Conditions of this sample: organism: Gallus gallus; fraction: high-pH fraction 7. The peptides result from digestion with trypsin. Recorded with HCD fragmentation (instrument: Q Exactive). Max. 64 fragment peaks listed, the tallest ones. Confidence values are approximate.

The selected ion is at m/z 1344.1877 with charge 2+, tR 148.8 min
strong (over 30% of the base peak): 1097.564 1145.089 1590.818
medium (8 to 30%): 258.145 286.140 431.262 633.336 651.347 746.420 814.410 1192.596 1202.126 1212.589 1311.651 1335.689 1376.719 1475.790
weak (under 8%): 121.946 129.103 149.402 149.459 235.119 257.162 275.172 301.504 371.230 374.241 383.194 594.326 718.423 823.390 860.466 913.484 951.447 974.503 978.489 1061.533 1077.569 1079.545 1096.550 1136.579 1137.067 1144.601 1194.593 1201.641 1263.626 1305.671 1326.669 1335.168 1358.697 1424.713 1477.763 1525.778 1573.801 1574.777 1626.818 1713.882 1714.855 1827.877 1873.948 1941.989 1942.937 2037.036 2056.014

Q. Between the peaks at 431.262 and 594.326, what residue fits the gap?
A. Spacing 163.064 -> tyrosine (Y), residue mass 163.063.

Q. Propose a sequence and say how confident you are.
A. IGDIPHLNNSTTLVDPSVYGYGVQK - confident

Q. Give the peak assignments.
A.
- 129.103: y_1-H2O+
- 235.119: int(PH)
- 257.162: y_2-H2O+
- 258.145: a_3+
- 275.172: y_2+
- 286.140: b_3+
- 374.241: y_3+
- 383.194: int(GDIP)
- 431.262: y_4+
- 594.326: y_5+
- 633.336: b_6+
- 651.347: y_6+
- 718.423: a_7+
- 746.420: b_7+
- 814.410: y_7+
- 860.466: b_8+
- 913.484: y_8+
- 974.503: b_9+
- 1061.533: b_10+
- 1079.545: y_10-H2O+
- 1096.550: y_20++
- 1097.564: y_10+
- 1136.579: y_21-NH3++
- 1145.089: y_21++
- 1194.593: y_11-H2O+
- 1201.641: y_22++
- 1212.589: y_11+
- 1263.626: b_12+
- 1311.651: y_12+
- 1335.168: parent-H2O++
- 1335.689: parent-NH3++
- 1358.697: b_13-H2O+
- 1376.719: b_13+
- 1475.790: b_14+
- 1525.778: y_14+
- 1573.801: b_15-NH3+
- 1590.818: b_15+
- 1626.818: y_15+
- 1713.882: y_16+
- 1873.948: b_18+
- 2037.036: b_19+

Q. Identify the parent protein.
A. Far upstream element binding protein 3 (FUBP3, A0A3Q2TU83, Gallus gallus), residues 34 to 58.